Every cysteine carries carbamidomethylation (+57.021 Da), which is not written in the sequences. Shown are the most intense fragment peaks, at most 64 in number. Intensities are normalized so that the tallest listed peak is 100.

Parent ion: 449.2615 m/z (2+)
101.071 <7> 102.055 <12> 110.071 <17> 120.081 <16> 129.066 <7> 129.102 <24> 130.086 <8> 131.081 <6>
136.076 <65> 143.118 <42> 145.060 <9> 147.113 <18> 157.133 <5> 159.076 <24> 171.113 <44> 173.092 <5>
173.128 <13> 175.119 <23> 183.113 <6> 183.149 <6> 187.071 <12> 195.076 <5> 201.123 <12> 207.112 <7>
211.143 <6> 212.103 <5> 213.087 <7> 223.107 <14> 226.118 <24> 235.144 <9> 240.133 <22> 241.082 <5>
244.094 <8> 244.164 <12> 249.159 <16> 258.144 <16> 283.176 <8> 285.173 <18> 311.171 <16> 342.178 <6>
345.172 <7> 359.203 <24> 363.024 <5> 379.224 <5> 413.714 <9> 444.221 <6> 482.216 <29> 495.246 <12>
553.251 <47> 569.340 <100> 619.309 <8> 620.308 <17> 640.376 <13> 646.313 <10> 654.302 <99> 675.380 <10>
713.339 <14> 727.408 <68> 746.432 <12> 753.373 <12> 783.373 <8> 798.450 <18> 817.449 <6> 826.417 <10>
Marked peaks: y1 +R = 175.119; y3 +PS = 359.203; y5 +PI = 569.340; y5^2 = 285.173; y6 +A = 640.376; y7 +S = 727.408; y8 +A = 798.450; b2 +VA = 171.113; b3 +S = 258.144; y3-NH3 = 342.178; b3-H2O = 240.133; b4-H2O = 311.171; a2 = 143.118
First choice: VASAPIPSR [near certain]
Formula: C39H68N12O12
Intensity explained: 36%
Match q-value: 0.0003

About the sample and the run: Digestion protease: trypsin. How were the spectra acquired? On Orbitrap Exploris 480, using HCD.